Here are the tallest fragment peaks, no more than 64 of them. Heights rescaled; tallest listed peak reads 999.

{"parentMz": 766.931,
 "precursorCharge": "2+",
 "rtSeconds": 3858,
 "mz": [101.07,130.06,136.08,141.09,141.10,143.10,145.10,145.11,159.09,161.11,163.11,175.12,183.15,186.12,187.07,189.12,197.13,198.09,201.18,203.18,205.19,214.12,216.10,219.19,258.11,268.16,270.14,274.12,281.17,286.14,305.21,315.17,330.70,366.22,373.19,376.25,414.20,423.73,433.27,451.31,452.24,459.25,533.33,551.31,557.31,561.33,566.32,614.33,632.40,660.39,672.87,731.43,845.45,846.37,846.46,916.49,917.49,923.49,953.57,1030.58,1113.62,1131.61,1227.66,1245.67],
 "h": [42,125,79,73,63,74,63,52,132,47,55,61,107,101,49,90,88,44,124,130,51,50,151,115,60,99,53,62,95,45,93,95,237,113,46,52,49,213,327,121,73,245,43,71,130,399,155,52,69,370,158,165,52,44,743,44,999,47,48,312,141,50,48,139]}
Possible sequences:
  (itraq8)-QQVADALTNVVA (0.99)
Mods: an iTRAQ 8-plex tag on the N-terminus; Share of listed intensity explained: 56%; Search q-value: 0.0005
Assignments: imm. Q 101.07, int. NV-CO 186.12, int. AD 187.07, y(2) 189.12, int. TN-H2O 198.09, int. NV 214.12, int. TN 216.10, int. ADA 258.11, int. VAD 286.14, intact tag 305.21, int. TNV 315.17, int. QVAD 414.20, b(1) 433.27, a(2) 533.33, b(2) 561.33, a(3) 632.40, b(3) 660.39, b(4) 731.43, b(5) 846.46, b(6) 917.49, b(7) 1030.58, b(8)-H2O 1113.62, b(8) 1131.61, b(9)-H2O 1227.66, b(9) 1245.67

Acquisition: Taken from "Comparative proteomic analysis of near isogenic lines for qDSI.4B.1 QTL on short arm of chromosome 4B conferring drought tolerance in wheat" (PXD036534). Sample source (organism): Triticum aestivum. Digestion protease: trypsin. Acquisition instrument: Q Exactive HF.